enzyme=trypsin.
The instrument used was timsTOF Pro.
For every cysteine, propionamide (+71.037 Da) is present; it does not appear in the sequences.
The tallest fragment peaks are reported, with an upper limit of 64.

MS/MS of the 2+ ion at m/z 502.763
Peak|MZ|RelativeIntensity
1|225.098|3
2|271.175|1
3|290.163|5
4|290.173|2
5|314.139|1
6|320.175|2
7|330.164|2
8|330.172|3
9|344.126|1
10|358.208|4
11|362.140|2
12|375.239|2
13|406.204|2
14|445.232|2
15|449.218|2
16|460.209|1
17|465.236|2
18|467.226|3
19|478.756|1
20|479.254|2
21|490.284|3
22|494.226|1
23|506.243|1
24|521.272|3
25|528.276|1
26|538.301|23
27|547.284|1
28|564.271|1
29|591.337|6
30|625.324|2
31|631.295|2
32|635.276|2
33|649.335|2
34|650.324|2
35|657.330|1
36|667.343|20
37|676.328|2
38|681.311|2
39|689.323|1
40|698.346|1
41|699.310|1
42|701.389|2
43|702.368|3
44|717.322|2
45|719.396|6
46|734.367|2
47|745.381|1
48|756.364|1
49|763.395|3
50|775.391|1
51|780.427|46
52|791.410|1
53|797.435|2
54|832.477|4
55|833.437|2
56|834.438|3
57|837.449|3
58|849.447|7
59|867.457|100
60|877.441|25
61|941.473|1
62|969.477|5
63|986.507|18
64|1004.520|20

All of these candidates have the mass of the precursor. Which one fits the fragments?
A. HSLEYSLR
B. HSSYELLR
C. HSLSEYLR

It's A: HSLEYSLR.

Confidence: 99%
Assignments:
m/z 375.239: y(3)
m/z 538.301: y(4)
m/z 667.343: y(5)
m/z 780.427: y(6)
m/z 867.457: y(7)
m/z 225.098: b(2)
m/z 467.226: b(4)
m/z 717.322: b(6)
m/z 271.175: y(2)-NH3
m/z 358.208: y(3)-NH3
m/z 521.272: y(4)-NH3
m/z 649.335: y(5)-H2O
m/z 763.395: y(6)-NH3
m/z 849.447: y(7)-H2O
m/z 320.175: b(3)-H2O
m/z 449.218: b(4)-H2O
m/z 699.310: b(6)-H2O
m/z 689.323: a(6)
m/z 1004.520: p
m/z 330.164: SLE internal